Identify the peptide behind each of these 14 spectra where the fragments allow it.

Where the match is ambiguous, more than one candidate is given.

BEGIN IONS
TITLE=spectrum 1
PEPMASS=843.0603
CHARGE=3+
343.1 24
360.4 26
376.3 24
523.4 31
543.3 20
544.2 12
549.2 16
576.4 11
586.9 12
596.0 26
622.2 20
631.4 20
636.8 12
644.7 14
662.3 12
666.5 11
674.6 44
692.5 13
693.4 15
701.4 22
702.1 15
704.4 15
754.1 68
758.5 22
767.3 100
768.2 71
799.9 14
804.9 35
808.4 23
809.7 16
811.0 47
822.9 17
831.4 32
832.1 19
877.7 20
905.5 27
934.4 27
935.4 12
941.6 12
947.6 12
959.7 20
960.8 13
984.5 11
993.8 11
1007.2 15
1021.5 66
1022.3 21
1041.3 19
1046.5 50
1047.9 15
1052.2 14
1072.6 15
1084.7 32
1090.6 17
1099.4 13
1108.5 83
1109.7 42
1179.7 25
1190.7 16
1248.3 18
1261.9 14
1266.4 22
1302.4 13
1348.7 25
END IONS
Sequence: (tmt)-LLSGSASNSGSASASSS(ph)PFYQGR
Conf.: highly likely
Alternatives: -
Error: +0.0 ppm; Explained intensity: 56%; Backbone bonds with an ion: 13 of 22; Measured neutral mass: 2526.159 Da
Fragment matches: 343.1 (b1 or y3-NH3); 360.4 (y3); 523.4 (y4); 543.3 (b3); 586.9 (b11-H2O++); 596.0 (b11++); 631.4 (b12++); 674.6 (b13++); 692.5 (y14-H3PO4++); 701.4 (b14-H2O++); 754.1 (b15++); 758.5 (b6); 767.3 (y6); 832.1 (b17-H3PO4++); 934.4 (y7); 935.4 (y7 iso1); 941.6 (b8-H2O); 959.7 (b8); 960.8 (b8 iso1); 1021.5 (y8); 1022.3 (y8 iso1); 1046.5 (b9); 1084.7 (b20++); 1108.5 (y9); 1109.7 (y9 iso1); 1190.7 (b11); 1266.4 (y11); 1348.7 (b13)

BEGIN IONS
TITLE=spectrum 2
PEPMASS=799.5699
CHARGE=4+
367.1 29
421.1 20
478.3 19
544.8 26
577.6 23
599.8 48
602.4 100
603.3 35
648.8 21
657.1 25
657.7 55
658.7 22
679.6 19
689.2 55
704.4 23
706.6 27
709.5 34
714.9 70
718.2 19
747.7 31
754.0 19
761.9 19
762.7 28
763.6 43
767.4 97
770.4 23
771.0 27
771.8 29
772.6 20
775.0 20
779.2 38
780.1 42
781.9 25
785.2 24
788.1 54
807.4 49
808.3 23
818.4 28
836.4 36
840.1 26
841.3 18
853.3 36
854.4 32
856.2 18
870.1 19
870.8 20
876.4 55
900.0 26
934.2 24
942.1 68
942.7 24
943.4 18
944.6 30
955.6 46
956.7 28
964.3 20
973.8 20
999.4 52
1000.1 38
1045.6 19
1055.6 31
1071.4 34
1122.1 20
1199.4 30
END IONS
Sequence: (tmt)-HEDNDDDQDDENSGEEEHS(ph)SPEK(tmt)
Conf.: about even
Alternatives: (tmt)-HEDNDDDQDDENSGEEEHSS(ph)PEK(tmt) [less likely]; (tmt)-HEDNDDDQDDENS(ph)GEEEHSSPEK(tmt) [less likely]
These differ only in where the modification sits.
Measured neutral mass: 3194.250 Da
Fragment matches (first sequence): 367.1 (b1); 421.1 (b5++); 478.3 (b2-H2O or b6++); 599.8 (b8++); 602.4 (y3); 603.3 (y3 iso1); 689.2 (y4); 709.5 (y16+++); 714.9 (b10++); 747.7 (y17+++); 762.7 (y11++); 779.2 (b11++); 836.4 (b12++ or b19+++); 942.1 (y14++); 955.6 (b6); 956.7 (b6 iso1); 999.4 (y15++)

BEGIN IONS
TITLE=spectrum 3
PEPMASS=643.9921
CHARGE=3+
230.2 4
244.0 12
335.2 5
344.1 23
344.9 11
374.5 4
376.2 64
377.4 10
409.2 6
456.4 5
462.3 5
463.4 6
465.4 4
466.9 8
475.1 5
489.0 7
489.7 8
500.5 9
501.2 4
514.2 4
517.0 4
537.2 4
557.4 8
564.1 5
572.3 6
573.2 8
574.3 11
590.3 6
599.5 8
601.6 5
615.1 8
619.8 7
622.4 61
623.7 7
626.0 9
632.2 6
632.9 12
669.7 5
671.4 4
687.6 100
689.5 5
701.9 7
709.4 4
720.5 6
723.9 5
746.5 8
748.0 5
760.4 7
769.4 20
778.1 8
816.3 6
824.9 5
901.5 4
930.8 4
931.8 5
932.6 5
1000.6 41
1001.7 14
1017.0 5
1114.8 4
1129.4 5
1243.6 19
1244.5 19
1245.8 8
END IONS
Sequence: (tmt)-SS(ph)SSENVNEPTLK(tmt)
Conf.: about even
Alternatives: (tmt)-SSS(ph)SENVNEPTLK(tmt) [less likely]; (tmt)-SSSS(ph)ENVNEPTLK(tmt) [less likely]; (tmt)-S(ph)SSSENVNEPTLK(tmt) [less likely]
These differ only in where the modification sits.
Measured neutral mass: 1928.954 Da
Fragment matches (first sequence): 376.2 (y1); 622.4 (b9++); 687.6 (y4); 723.9 (y11++); 769.4 (b5-H2O); 778.1 (b12++); 901.5 (b6); 930.8 (y6); 1000.6 (b7); 1001.7 (b7 iso1); 1243.6 (b9)

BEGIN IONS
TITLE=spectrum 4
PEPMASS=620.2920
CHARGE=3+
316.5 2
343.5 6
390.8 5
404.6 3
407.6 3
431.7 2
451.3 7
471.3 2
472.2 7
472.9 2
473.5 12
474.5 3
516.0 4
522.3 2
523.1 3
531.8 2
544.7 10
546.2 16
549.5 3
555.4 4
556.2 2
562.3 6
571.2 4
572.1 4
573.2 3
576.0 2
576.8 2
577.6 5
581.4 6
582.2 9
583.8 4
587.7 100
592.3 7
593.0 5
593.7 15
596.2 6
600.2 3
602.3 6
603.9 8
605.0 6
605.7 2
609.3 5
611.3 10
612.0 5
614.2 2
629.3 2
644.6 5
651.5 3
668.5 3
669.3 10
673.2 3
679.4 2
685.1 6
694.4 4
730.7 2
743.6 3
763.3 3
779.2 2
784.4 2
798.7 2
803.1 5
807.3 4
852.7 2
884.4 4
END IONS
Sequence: (tmt)-SSS(ph)NSGESEGRPLSR
Conf.: about even
Alternatives: (tmt)-S(ph)SSNSGESEGRPLSR [less likely]; (tmt)-SS(ph)SNSGESEGRPLSR [less likely]; (tmt)-SSSNS(ph)GESEGRPLSR [less likely]
These differ only in where the modification sits.
Measured neutral mass: 1857.854 Da
Fragment matches (first sequence): 472.2 (y4); 544.7 (y10++); 571.2 (b3); 611.3 (y5-NH3)

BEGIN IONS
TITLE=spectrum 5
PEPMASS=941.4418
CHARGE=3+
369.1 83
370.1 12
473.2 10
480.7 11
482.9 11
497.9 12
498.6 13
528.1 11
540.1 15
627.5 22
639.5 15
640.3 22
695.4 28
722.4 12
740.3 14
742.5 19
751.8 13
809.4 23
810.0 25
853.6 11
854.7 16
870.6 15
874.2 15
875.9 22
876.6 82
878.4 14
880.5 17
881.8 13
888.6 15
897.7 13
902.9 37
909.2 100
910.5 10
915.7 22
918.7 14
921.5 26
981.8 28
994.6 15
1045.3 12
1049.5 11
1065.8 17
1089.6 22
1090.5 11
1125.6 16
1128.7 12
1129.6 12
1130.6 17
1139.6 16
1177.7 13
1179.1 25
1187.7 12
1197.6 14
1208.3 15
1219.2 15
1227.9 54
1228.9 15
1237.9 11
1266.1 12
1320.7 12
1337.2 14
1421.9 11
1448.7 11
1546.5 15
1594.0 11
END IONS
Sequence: (tmt)-IANVLIGAGTHLLDES(ph)S(ph)DEEPPR
Conf.: highly likely
Alternatives: -
Error: -3.7 ppm; Explained intensity: 37%; Backbone bonds with an ion: 8 of 22; Measured neutral mass: 2821.304 Da
Fragment matches: 369.1 (y3); 370.1 (y3 iso1); 498.6 (y4); 627.5 (b4 or y5); 695.4 (b12++ or y18+++); 742.5 (y6); 853.6 (b6); 874.2 (b15++); 909.2 (p-H3PO4+++); 921.5 (y15++); 981.8 (b8); 1089.6 (b18-H2O++ or y19-H2O++); 1227.9 (b20++); 1320.7 (y10); 1448.7 (y12-H3PO4); 1546.5 (y12)

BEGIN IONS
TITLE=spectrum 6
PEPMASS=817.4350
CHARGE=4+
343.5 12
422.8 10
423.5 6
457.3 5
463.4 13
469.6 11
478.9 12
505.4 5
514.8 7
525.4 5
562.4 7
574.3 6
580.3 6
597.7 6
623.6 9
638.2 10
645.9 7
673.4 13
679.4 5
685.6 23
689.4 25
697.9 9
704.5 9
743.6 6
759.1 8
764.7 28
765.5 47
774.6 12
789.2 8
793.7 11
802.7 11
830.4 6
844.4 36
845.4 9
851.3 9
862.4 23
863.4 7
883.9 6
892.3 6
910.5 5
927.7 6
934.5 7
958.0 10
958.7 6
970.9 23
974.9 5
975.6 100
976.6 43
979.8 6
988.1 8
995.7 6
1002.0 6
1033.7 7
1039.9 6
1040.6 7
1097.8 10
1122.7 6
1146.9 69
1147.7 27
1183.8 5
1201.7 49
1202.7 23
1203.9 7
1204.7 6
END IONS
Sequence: (tmt)-GNTTTASLPEPTS(ph)PSFPIK(tmt)EPAEK(tmt)
Conf.: more likely than not
Alternatives: (tmt)-GNTTTASLPEPTSPS(ph)FPIK(tmt)EPAEK(tmt) [less likely]
These differ only in where the modification sits.
Measured neutral mass: 3265.711 Da
Fragment matches (first sequence): 505.4 (y2); 623.6 (y12+++); 673.4 (y4); 685.6 (y8++); 704.5 (b5); 844.4 (b7-H2O); 845.4 (b7-H2O iso1); 851.3 (y11++); 862.4 (b7); 863.4 (b7 iso1); 934.5 (y12++); 975.6 (b8); 976.6 (b8 iso1); 1033.7 (y14++); 1097.8 (y16-H3PO4++ or y15++); 1146.9 (y16++); 1201.7 (b10); 1202.7 (b10 iso1)

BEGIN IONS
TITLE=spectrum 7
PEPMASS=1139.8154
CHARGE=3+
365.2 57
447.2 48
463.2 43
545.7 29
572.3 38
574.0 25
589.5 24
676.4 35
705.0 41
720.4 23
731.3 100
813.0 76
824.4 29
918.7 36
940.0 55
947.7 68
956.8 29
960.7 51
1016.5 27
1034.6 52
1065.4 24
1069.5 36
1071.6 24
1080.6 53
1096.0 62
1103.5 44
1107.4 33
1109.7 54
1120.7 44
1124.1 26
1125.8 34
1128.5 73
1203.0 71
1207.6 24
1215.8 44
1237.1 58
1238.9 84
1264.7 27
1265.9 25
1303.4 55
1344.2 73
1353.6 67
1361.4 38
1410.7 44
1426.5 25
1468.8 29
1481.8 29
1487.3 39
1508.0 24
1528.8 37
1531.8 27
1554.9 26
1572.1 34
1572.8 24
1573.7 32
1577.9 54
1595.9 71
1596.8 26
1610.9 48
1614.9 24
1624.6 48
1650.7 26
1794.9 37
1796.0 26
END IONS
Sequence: (tmt)-DVTADGPGS(ph)ENGDAGAAGSTNGSSDNQSAASGQR
Conf.: about even
Alternatives: (tmt)-DVTADGPGSENGDAGAAGS(ph)TNGSSDNQSAASGQR [less likely]; (tmt)-DVTADGPGSENGDAGAAGST(ph)NGSSDNQSAASGQR [less likely]
These differ only in where the modification sits.
Measured neutral mass: 3416.424 Da
Fragment matches (first sequence): 447.2 (y4); 545.7 (b3); 589.5 (y6); 676.4 (y7); 918.7 (y9); 947.7 (y21++); 1107.4 (p-H3PO4+++); 1109.7 (b9); 1120.7 (y11); 1207.6 (y12); 1238.9 (y26++); 1264.7 (y13); 1344.2 (y29++); 1554.9 (b15-H3PO4); 1595.9 (b14); 1596.8 (b14 iso1); 1794.9 (b17); 1796.0 (b17 iso1)

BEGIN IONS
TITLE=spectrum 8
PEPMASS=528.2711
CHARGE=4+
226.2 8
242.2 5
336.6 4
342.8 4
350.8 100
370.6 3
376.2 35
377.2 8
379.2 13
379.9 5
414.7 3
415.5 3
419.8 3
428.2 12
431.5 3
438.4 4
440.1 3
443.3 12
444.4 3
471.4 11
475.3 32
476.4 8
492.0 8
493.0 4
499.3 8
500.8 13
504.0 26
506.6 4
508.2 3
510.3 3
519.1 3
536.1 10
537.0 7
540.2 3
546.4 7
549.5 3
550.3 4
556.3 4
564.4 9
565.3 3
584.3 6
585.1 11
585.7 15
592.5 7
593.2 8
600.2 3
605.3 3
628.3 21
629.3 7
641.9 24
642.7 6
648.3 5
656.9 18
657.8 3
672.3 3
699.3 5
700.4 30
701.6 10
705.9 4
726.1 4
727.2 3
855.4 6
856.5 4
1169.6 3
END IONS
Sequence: (tmt)-SNS(ph)QEQDALQPQVK(tmt)
Conf.: more likely than not
Alternatives: (tmt)-S(ph)NSQEQDALQPQVK(tmt) [less likely]
These differ only in where the modification sits.
Measured neutral mass: 2109.055 Da
Fragment matches (first sequence): 350.8 (y4++); 376.2 (y1); 377.2 (y1 iso1); 379.2 (b5-H3PO4++); 428.2 (b5++); 443.3 (b6-H3PO4++); 471.4 (y6++); 475.3 (y2); 476.4 (y2 iso1); 500.8 (b7-H3PO4++); 504.0 (p-H3PO4++++); 536.1 (b8-H3PO4++); 564.4 (y8++); 585.7 (b8++); 628.3 (b4-H3PO4 or y9++); 641.9 (b9++); 656.9 (b10-H3PO4++); 700.4 (y4); 701.6 (y4 iso1); 855.4 (b5); 856.5 (b5 iso1); 1169.6 (b8)

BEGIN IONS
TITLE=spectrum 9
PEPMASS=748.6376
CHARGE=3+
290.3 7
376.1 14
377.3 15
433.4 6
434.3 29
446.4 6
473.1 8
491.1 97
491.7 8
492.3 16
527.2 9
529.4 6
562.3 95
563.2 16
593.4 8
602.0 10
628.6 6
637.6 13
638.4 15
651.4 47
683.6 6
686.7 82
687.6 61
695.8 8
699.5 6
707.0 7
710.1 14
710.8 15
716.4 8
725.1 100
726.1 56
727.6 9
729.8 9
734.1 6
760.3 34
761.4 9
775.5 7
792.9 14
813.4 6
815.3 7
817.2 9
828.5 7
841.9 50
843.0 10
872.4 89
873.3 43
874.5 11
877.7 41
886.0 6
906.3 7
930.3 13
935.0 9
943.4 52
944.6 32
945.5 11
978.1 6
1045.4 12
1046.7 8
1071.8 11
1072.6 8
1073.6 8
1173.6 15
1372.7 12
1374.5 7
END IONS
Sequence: (tmt)-ESS(ph)SDDDQQAFYAGGSDR
Conf.: about even
Alternatives: (tmt)-ESSS(ph)DDDQQAFYAGGSDR [less likely]; (tmt)-ES(ph)SSDDDQQAFYAGGSDR [less likely]
These differ only in where the modification sits.
Measured neutral mass: 2242.891 Da
Fragment matches (first sequence): 290.3 (y2); 377.3 (y3); 434.3 (y4); 446.4 (b2); 473.1 (y5-H2O); 491.1 (y5); 527.2 (y10-H2O++); 562.3 (y6); 563.2 (y6 iso1); 651.4 (b9++); 686.7 (b10++); 716.4 (p-H3PO4+++); 725.1 (y7); 726.1 (y7 iso1); 760.3 (b11++); 792.9 (b12-H3PO4++); 815.3 (b5); 828.5 (b13-H3PO4++); 841.9 (b12++); 872.4 (y8); 873.3 (y8 iso1); 877.7 (b13++); 930.3 (b6); 943.4 (y9 or y17++); 978.1 (b16++); 1045.4 (b7); 1173.6 (b8); 1372.7 (b10)

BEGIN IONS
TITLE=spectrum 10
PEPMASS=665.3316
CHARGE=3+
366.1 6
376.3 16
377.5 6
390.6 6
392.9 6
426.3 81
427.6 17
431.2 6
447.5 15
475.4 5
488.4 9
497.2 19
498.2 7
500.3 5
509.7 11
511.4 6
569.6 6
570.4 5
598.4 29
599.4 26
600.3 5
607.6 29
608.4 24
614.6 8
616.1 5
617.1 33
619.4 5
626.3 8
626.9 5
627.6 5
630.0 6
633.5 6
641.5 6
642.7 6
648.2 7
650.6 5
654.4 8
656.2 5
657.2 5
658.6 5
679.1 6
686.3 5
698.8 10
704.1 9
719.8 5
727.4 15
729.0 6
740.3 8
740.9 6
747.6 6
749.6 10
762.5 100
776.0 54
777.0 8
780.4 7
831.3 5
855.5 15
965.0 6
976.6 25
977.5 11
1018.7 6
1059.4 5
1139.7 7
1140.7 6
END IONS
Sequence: (tmt)-NSPAT(ph)PVYQETAPGPR
Conf.: more likely than not
Alternatives: (tmt)-NS(ph)PATPVYQETAPGPR [less likely]
These differ only in where the modification sits.
Measured neutral mass: 1992.973 Da
Fragment matches (first sequence): 426.3 (y4); 431.2 (b2); 509.7 (y9++); 598.4 (y6); 727.4 (y7); 749.6 (b11++); 776.0 (b12-H2O++); 780.4 (b5); 855.5 (y8); 976.6 (b7); 977.5 (b7 iso1); 1018.7 (y9); 1139.7 (b8); 1140.7 (b8 iso1)

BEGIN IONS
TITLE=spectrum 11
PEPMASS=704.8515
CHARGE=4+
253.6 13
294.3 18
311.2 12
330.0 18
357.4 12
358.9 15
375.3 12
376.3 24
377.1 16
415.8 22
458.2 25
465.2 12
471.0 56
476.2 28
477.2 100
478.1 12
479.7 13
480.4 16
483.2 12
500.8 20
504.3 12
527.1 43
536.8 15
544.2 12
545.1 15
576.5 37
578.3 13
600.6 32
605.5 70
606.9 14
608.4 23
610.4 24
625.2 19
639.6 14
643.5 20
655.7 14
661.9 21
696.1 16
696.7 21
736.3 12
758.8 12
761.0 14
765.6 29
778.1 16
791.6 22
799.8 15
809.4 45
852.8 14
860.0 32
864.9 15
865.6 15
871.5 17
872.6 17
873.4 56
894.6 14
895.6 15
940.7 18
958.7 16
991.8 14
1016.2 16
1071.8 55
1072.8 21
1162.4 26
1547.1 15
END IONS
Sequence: (tmt)-GASTPDLSIM(ox)EAQATST(ph)PQGATK(tmt)
Conf.: more likely than not
Alternatives: (tmt)-GASTPDLSIM(ox)EAQATS(ph)TPQGATK(tmt) [less likely]
These differ only in where the modification sits.
Measured neutral mass: 2815.377 Da
Fragment matches (first sequence): 376.3 (y1); 477.2 (y2); 478.1 (y2 iso1); 600.6 (y9++); 605.5 (y4); 643.5 (b5); 809.4 (b14++); 860.0 (b15++); 871.5 (b7); 873.4 (y14++); 894.6 (b16-H2O++); 940.7 (b8-H2O); 958.7 (b8); 1071.8 (b9); 1072.8 (b9 iso1)

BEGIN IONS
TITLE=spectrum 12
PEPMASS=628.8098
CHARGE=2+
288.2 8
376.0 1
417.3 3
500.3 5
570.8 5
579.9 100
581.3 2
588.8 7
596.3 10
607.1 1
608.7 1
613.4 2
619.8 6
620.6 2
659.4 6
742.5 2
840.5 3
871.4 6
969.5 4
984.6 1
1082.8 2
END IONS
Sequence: (tmt)-SNS(ph)LEELR
Conf.: about even
Alternatives: (tmt)-S(ph)NSLEELR [about even]
These differ only in where the modification sits.
Measured neutral mass: 1255.605 Da
Fragment matches (first sequence): 288.2 (y2); 417.3 (y3); 500.3 (b3-H3PO4); 579.9 (p-H3PO4++); 581.3 (b3-NH3); 613.4 (b4-H3PO4); 619.8 (p-H2O++); 659.4 (y5); 742.5 (b5-H3PO4); 840.5 (b5); 871.4 (b6-H3PO4); 969.5 (b6); 984.6 (b7-H3PO4); 1082.8 (b7)

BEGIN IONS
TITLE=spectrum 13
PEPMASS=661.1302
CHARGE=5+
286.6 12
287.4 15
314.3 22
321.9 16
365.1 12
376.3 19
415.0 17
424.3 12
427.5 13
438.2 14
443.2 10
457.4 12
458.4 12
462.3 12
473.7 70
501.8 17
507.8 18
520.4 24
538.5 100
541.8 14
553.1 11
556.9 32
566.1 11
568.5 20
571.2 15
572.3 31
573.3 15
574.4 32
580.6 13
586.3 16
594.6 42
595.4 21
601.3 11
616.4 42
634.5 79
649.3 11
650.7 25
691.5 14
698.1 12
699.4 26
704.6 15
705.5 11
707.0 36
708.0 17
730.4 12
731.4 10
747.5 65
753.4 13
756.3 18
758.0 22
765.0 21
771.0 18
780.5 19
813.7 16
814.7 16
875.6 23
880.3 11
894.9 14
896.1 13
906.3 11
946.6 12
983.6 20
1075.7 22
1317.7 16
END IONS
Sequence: (tmt)-ESSTLQAELEPVLM(ox)DPSVQSSSS(ph)PTK(tmt)
Conf.: more likely than not
Alternatives: (tmt)-ESSTLQAELEPVLM(ox)DPSVQSSS(ph)SPTK(tmt) [less likely]; (tmt)-ESSTLQAELEPVLM(ox)DPSVQSS(ph)SSPTK(tmt) [less likely]
These differ only in where the modification sits.
Measured neutral mass: 3300.615 Da
Fragment matches (first sequence): 376.3 (y1); 415.0 (y5++); 501.8 (y7++); 538.5 (b8++); 574.4 (y3); 616.4 (b4-H2O); 634.5 (b4); 730.4 (y5-H3PO4); 747.5 (b5); 765.0 (y12++); 875.6 (b6); 894.9 (y14++); 946.6 (b7); 1075.7 (b8); 1317.7 (b10)

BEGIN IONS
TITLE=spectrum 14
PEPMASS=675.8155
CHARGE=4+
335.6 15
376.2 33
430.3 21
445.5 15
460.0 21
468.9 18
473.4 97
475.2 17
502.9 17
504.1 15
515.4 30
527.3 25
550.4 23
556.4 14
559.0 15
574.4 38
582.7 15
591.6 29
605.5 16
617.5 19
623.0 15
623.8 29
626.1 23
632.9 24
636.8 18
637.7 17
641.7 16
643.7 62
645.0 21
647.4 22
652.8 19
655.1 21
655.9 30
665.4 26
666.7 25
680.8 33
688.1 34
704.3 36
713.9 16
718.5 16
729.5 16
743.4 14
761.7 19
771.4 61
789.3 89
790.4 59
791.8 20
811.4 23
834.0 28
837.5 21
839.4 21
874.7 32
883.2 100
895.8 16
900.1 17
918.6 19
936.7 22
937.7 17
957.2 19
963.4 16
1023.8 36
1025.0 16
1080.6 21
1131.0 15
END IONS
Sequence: (tmt)-TVEETFSGYNS(ph)GDEHHQPK(tmt)
Conf.: almost certain
Alternatives: -
Error: +2.2 ppm; Explained intensity: 30%; Backbone bonds with an ion: 9 of 18; Measured neutral mass: 2699.233 Da
Fragment matches: 376.2 (y1); 430.3 (b2); 473.4 (y2); 502.9 (y6++); 713.9 (b11-H3PO4++); 729.5 (y10++); 771.4 (b5-H2O); 789.3 (b5); 834.0 (y13-H3PO4++); 839.4 (y12++); 883.2 (y13++); 1080.6 (b8)

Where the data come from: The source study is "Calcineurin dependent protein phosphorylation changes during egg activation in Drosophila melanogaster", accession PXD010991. Derived from Drosophila melanogaster. The study examines how the calcium-activated phosphatase calcineurin regulates protein phosphorylation and abundance during egg stimulation in Drosophila. Mature oocytes and activated unfertilized eggs from control females and from females with germline calcineurin perturbation (CanB2 knockdown or constitutively active CnA) were compared by TMT10plex-labelled global proteomics and TiO2-enriched phosphoproteomics. Recorded for this sample: material: mature oocytes and activated unfertilized eggs (mixed in TMT set); extract: global proteome (high-pH reversed-phase fractions combined); mixed conditions: control and calcineurin-perturbed germline, oocyte and activated egg. The digest was prepared with trypsin. The peptides were measured on Orbitrap Fusion. Fragment masses are of low resolution, good to about 0.5 m/z.